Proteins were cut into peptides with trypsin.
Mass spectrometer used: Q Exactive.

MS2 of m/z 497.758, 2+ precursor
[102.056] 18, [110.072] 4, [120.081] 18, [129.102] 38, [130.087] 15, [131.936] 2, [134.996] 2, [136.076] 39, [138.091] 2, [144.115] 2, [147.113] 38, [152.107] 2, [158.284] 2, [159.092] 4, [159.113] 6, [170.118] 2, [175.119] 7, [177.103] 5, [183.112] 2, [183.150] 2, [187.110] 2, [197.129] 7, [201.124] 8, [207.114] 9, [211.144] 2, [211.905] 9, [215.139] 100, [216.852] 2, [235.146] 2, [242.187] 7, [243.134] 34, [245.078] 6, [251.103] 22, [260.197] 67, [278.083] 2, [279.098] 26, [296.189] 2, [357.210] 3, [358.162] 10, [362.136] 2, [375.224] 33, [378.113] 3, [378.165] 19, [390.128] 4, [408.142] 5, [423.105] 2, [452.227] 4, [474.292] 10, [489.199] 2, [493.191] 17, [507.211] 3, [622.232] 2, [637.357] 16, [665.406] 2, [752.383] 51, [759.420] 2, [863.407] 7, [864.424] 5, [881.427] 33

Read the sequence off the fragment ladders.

The neutral mass is 993.501 Da for the 2+ precursor at m/z 497.758.

y ions, from the C-terminus, starting at water plus a proton (19.018):
y1 147.113: +128.095 = K
y2 260.197: +113.084 = L/I
y3 375.224: +115.027 = D
y4 474.292: +99.068 = V
y5 637.357: +163.065 = Y
y6 752.383: +115.026 = D
y7 881.427: +129.044 = E
Taking the last y ion from MH+ leaves 113.08 = L/I

Starting from a proton (1.007), the b series reads from the N-terminus:
b2 243.134: +242.127 = possibly E + L/I, or K + N (order not shown)
b3 358.162: +115.028 = D

The peptide that matches is LEDYVDLK, with a calculated mass of 993.502 Da. The mass differences alone cannot distinguish L from I.

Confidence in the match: 99%
Peak assignments: y1+ (147.113) | y2+ (260.197) | y3+ (375.224) | y4+ (474.292) | y5+ (637.357) | y6+ (752.383) | y7+ (881.427) | b2+ (243.134) | b3+ (358.162) | y1-H2O+ (129.102) | y1-NH3+ (130.087) | y2-H2O+ (242.187) | y3-H2O+ (357.210) | a2+ (215.139) | int ED (245.078) | int DY-CO (251.103) | int DY (279.098) | int DYV (378.165) | int EDY-H2O (390.128) | int EDY (408.142) | int DYVD (493.191) | int EDYV (507.211) | immonium E (102.056) | immonium Y (136.076)